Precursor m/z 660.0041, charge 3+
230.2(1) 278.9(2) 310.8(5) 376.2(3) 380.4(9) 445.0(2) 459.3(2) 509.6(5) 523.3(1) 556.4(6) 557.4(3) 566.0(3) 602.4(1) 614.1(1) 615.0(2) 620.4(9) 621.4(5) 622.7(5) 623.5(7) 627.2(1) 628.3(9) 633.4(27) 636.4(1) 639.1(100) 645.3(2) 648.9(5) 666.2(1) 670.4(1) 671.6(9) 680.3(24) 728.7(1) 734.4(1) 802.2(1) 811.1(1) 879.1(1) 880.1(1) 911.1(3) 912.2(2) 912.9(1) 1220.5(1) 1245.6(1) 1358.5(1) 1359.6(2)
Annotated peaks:
376.2,y(1)+
620.4,y(3)+
310.8,y(3)++
380.4,b(4)++
445.0,b(5)++
509.6,b(6)++
566.0,b(7)++
622.7,b(8)++
680.3,b(9)++
621.4,y(3)+ M+1
Possible sequences:
- (tmt)-EREDEELNNPM(ox)K(tmt) (99%)
Mods: a TMT 6/10/11-plex tag on the N-terminus, oxidation on M11 and a TMT 6/10/11-plex tag on K12
Calculated mass: 1976.9879 Da
Bond coverage: 7 of 11
From protein: Splicing factor YJU2 (YJU2, Q9BW85)
Residues: 124-135
Species: Homo sapiens
Order not fixed by the main ion series: E1-D4, P10-M11

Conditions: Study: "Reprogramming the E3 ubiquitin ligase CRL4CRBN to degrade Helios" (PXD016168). The sample is from Homo sapiens. The sample: run type: fraction series; strain: Jurkat; material: cells; health: T-cell acute lymphoblastic leukemia cell line; time: 4 hours; tmt channels: vehicle (DMSO) x3, ALV1 1 µM, ALV2 1 µM; fraction: 2. The digest was prepared with trypsin. Spectra were recorded on Orbitrap Fusion Lumos using CID fragmentation. Fragments were measured at unit resolution, so match them within 0.5 m/z.